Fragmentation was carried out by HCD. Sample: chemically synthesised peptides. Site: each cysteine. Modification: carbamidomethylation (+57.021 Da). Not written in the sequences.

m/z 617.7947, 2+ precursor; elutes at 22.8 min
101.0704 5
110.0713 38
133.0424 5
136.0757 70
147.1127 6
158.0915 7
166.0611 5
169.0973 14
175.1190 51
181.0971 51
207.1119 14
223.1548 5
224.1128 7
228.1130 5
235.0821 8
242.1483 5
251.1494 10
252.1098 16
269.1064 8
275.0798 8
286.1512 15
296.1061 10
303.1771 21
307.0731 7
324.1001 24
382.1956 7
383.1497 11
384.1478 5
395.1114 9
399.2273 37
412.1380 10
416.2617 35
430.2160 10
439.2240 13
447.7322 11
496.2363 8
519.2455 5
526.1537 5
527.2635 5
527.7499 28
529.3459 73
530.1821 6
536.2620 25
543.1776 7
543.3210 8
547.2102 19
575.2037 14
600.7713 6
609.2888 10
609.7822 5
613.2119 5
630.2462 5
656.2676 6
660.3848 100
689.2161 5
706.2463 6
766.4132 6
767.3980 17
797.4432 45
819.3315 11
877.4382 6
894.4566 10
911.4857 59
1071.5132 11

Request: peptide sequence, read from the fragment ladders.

Converting the precursor at m/z 617.7947 (2+) to neutral mass gives 1233.575 Da.

The y series is read from the C-terminus and starts from water plus a proton (19.018):
y1 175.1190: +156.1012 = R
y2 303.1771: +128.0581 = Q
y3 416.2617: +113.0846 = L/I
y4 529.3459: +113.0842 = L/I
y5 660.3848: +131.0389 = M
y6 797.4432: +137.0584 = H
y7 911.4857: +114.0425 = N
y8 1071.5132: +160.0275 = C(+57.02)
MH+ - last y ion: 163.07 = Y

b ladder as read from the N-terminus, with a proton (1.007) as the base:
b2 324.1001: +323.0928 = a gap (could be C(+57.02) + Y, in either order)
b4 575.2037: +251.1036 = a gap (could be H + N, in either order)
b5 706.2463: +131.0426 = M
b6 819.3315: +113.0852 = L/I
From the final b ion to the full peptide (MH+, water subtracted): 397.24 = a stretch that the mass alone does not identify

With a calculated mass of 1233.575 Da, YCNHMIIQR is the matched peptide. The masses do not tell L from I, so that choice is not read from the ladders.

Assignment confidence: confident, 99%
Assignments: 175.1190: y1, 303.1771: y2, 416.2617: y3, 529.3459: y4, 660.3848: y5, 797.4432: y6, 399.2273: y6²⁺, 911.4857: y7, 1071.5132: y8, 536.2620: y8²⁺, 324.1001: b2, 575.2037: b4, 706.2463: b5, 819.3315: b6, 158.0915: y1-NH3, 286.1512: y2-NH3, 894.4566: y7-NH3, 447.7322: y7-NH3²⁺, 527.7499: y8-NH3²⁺, 689.2161: b5-NH3, 296.1061: a2, 547.2102: a4, 224.1128: internal-NH-CO, 242.1483: internal-IQ, 252.1098: internal-NH, 269.1064: internal-HM, 275.0798: internal-CN, 383.1497: internal-NHM, 412.1380: internal-CNH, 496.2363: internal-NHMI, 543.1776: internal-CNHM, 101.0704: imm. Q, 110.0713: imm. H, 133.0424: imm. C(cam), 136.0757: imm. Y